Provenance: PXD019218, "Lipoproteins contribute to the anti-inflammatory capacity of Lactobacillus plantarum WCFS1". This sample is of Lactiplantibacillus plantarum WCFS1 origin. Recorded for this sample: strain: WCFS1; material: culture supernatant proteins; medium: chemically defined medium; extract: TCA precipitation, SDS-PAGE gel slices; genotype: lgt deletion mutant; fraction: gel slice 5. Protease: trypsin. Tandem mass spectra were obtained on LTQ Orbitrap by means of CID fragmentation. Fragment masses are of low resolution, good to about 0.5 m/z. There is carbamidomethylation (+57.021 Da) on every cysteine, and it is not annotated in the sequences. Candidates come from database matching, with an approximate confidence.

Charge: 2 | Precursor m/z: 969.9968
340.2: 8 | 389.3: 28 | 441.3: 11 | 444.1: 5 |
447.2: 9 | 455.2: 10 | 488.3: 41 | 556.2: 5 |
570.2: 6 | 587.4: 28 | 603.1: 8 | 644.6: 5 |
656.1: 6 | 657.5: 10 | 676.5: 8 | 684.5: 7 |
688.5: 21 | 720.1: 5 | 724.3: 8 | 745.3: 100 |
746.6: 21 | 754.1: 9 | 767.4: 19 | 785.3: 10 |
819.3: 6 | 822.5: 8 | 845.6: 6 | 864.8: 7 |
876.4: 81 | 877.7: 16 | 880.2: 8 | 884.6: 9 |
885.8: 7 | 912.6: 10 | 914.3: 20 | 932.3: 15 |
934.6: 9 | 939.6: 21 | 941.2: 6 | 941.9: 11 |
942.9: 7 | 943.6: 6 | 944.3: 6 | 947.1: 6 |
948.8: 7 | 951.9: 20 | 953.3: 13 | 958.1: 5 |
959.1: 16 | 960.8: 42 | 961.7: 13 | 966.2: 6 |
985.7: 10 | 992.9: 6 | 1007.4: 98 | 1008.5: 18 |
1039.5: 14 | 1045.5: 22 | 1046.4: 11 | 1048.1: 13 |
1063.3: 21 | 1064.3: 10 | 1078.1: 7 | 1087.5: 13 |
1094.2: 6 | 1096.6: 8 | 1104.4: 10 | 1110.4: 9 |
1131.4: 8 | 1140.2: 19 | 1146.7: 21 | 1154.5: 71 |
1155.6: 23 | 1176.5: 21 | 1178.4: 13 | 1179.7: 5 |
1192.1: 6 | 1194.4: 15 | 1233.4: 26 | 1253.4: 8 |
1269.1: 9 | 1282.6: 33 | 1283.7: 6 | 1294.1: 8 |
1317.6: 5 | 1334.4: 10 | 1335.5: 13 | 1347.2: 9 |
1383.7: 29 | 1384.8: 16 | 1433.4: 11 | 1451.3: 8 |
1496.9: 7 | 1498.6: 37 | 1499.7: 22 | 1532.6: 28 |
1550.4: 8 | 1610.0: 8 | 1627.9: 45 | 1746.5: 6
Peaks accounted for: y3 at 389.3; y4 at 488.3; y5 at 587.4; y6 at 688.5; y7 at 745.3; y8 at 876.4; y9 at 1007.4; y10 at 1154.5; y11 at 1282.6; y12 at 1383.7; y13 at 1498.6; y14 at 1627.9; b4 at 441.3; b5 at 556.2; b6 at 657.5; b7 at 785.3; b8 at 932.3; b9 at 1063.3; b10 at 1194.4; y5-NH3 at 570.2; b7-H2O at 767.4; b8-H2O at 914.3; b9-H2O at 1045.5; b10-H2O at 1176.5; b11-H2O at 1233.4; b12-H2O at 1334.4; b12-NH3 at 1335.5; b14-H2O at 1532.6; prec-H2O 2+ at 960.8; y9 M+1 at 1008.5; b9 M+1 at 1064.3; y10 M+1 at 1155.6; y11 M+1 at 1283.7; y12 M+1 at 1384.8; y13 M+1 at 1499.7
Shortlist:
1) TPIEDTQFMMGTVVTLR (0.99)
PTMs: none
Calculated mass: 1937.9591 Da
Error: +10.3 ppm
Explained intensity: 62%
Backbone bonds with an ion: 12 of 16
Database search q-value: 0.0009
Organism: Lactiplantibacillus plantarum
Residues the ladder does not order: T1-I3, T15-R17